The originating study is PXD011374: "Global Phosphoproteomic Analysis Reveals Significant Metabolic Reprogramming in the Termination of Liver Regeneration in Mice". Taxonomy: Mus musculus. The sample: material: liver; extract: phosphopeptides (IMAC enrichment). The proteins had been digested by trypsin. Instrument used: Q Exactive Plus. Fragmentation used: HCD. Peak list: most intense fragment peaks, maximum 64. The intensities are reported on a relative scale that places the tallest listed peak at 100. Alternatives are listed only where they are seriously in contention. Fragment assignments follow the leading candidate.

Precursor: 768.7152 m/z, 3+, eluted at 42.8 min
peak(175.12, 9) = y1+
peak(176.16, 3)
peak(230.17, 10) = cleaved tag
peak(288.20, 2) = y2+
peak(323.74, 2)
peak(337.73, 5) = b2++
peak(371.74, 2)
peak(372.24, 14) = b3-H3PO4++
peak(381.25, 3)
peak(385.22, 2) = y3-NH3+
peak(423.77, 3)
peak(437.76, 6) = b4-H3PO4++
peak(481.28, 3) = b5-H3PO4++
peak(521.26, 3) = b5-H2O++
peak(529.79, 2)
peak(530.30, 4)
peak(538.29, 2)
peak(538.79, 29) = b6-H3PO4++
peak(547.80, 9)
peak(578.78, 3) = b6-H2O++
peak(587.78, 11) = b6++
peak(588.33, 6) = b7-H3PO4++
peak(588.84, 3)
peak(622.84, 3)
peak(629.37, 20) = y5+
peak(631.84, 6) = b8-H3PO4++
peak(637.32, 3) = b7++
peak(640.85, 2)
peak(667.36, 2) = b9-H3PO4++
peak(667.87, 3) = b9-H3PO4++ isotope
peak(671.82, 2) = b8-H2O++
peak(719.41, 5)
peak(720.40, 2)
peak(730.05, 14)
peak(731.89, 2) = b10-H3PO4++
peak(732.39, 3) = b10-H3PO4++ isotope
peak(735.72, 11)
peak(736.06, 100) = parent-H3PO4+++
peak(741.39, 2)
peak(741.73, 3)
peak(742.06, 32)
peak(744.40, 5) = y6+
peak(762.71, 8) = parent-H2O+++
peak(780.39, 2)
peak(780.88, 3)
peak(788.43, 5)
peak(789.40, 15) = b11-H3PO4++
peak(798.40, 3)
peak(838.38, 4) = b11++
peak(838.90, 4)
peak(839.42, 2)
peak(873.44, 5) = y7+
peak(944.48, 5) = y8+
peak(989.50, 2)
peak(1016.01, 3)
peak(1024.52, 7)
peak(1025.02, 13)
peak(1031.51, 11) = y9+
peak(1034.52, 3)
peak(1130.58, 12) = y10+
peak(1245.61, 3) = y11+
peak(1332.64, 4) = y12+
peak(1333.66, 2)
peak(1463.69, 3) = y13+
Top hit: [TMT6plex]-SK[TMT6plex]S[Phospho]MSDVSAEDVQNLR (confidence 0.80) or [TMT6plex]-S[Phospho]K[TMT6plex]SMSDVSAEDVQNLR (confidence 0.20)
The doubt is over which residue is modified.
Protein's organism: Mus musculus | Neutral mass: 2303.124 Da